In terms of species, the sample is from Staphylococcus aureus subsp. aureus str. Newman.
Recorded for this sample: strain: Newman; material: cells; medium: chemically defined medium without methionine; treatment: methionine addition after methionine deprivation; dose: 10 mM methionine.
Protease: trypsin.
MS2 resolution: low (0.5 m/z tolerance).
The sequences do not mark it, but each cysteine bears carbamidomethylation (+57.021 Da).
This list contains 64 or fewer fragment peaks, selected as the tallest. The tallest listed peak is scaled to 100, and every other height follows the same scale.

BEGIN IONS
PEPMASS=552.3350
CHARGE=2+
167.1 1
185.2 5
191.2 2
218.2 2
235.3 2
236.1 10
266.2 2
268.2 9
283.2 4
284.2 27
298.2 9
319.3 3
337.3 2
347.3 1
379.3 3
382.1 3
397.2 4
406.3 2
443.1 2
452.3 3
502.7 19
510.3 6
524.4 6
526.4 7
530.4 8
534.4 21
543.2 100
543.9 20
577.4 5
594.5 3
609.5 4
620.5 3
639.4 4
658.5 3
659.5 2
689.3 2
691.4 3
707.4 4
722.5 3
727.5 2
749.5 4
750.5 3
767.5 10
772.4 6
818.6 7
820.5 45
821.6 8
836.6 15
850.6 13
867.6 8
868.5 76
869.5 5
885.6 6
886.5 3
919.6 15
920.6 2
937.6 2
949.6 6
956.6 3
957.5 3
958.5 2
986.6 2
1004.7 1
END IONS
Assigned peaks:
268.2	y2
397.2	y3
526.4	y4
639.4	y5
767.5	y6
868.5	y7
502.7	y8 2+
236.1	b2
707.4	b6
836.6	b7
949.6	b8
379.3	y3-H2O
749.5	y6-H2O
850.6	y7-H2O
986.6	y8-H2O
218.2	b2-H2O
319.3	b3-H2O
818.6	b7-H2O
543.2	p-H2O 2+
869.5	y7 M+1
Leading candidate: VK[Label:13C(6)15N(2)]TQIEELK[Label:13C(6)15N(2)]
Conf.: near certain, 98%
Could also be: nothing close
Formula: C36[13C]12H86N8[15N]4O16
Mass error: -1.3 ppm
Cleavages seen: 8 of 8
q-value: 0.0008
Source protein: thioredoxin-dependent peroxiredoxin (NWMN_1755, A0A0H3K9A6)
Position in protein: 139-147
Order not shown by the fragments: none